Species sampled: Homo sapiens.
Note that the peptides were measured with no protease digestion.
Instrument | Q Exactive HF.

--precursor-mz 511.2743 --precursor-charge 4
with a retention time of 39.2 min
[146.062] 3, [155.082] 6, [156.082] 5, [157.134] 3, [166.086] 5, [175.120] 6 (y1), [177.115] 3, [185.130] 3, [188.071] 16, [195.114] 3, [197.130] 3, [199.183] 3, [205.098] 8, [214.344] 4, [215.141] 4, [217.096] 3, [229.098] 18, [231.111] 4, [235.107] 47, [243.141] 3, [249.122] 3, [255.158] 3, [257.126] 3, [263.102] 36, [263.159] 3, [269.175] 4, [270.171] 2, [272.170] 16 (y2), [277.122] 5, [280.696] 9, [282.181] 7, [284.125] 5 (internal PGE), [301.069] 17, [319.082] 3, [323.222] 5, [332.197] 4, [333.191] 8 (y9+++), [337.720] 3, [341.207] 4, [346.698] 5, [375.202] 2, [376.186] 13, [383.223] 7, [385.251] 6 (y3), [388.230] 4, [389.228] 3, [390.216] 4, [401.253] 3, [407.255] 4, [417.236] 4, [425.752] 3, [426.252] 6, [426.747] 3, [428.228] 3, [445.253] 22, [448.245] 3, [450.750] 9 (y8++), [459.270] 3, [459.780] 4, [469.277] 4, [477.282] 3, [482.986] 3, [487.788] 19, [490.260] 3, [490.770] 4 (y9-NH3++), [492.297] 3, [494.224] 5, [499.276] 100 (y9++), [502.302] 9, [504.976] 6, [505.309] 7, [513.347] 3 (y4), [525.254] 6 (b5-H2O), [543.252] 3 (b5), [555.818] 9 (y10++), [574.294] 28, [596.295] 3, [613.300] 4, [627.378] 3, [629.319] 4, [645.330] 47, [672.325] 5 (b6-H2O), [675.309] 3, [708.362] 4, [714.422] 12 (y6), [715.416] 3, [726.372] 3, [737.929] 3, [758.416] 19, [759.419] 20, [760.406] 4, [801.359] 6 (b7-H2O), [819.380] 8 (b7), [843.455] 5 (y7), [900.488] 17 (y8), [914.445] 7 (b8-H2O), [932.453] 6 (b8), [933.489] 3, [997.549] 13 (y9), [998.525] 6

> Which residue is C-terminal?
Arginine [R].

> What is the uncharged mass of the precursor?
First m/z − 1.00728, then × 4: 2041.068 Da.

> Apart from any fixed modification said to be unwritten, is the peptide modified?
No, none to report.

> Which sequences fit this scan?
{"EKGPMFELLPGESNKIPR": "firm, 99%"}

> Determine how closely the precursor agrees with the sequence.
Since the calculated m/z is 511.2739, the error works out to +0.7 ppm.

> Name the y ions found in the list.
y1, y2, y3, y4, y6, y7, y8, y9 and y10.